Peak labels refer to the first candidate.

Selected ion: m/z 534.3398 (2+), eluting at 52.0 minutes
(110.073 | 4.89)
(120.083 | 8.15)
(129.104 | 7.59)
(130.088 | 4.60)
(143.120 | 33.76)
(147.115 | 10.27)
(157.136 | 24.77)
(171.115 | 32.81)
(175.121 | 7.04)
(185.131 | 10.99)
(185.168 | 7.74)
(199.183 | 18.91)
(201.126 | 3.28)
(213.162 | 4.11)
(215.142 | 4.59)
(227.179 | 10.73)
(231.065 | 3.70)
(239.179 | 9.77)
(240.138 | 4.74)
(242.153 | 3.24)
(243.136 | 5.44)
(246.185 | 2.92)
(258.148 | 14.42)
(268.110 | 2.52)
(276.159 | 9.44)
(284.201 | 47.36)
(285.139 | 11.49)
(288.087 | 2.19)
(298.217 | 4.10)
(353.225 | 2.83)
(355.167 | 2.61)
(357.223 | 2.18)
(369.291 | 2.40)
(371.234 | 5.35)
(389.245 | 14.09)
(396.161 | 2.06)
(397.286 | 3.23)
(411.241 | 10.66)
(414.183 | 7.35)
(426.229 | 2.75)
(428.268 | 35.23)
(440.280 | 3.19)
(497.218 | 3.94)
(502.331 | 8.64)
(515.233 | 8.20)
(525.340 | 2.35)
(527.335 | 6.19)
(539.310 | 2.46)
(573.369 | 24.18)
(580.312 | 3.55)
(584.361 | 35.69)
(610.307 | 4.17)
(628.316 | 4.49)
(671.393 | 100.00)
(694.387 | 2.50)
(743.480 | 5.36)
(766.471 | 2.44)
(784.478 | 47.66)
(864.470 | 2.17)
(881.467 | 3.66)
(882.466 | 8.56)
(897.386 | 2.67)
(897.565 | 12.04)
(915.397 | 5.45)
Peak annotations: 175.121 [y1 +R], 428.268 [y4 +PGV], 527.335 [y5 +V], 584.361 [y6 +G], 671.393 [y7 +S], 784.478 [y8 +L], 897.565 [y9 +L], 171.115 [b2 +GI], 284.201 [b3 +L], 397.286 [b4 +L], 411.241 [y4-NH3], 766.471 [y8-H2O], 440.280 [y9-H2O^2], 143.120 [a2], 369.291 [a4], 199.183 [int IL-CO], 201.126 [int LS], 227.179 [int IL], 240.138 [int LSG-H2O], 258.148 [int LSG], 353.225 [int VPGV], 371.234 [int LLSG]
Interpretation: GILLSGVPGVR (99%)
Mods: none
Formula: C48H86N14O13
Calculated monoisotopic mass: 1066.6499 Da
Precursor mass error: +14.2 ppm
Bonds covered: 7 of 10
Species: Brochothrix thermosphacta
Probable second peptide in the scan: FHETLNDGLAILEK/3 at m/z 533.96, with 147.115 [y1], 276.159 [y2], 285.139 [b2], 389.245 [y3], 414.183 [b3], 502.331 [y4], 515.233 [b4], 573.369 [y5], 628.316 [b5], 743.480 [y7]

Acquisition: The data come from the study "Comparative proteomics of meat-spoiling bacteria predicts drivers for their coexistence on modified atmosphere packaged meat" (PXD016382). Conditions of this sample: material: bacterial cells; medium: meat simulation medium; time: exponential growth phase. Enzymatic digestion was performed using trypsin. For these measurements the instrument was Q Exactive HF-X and fragmentation was done by HCD.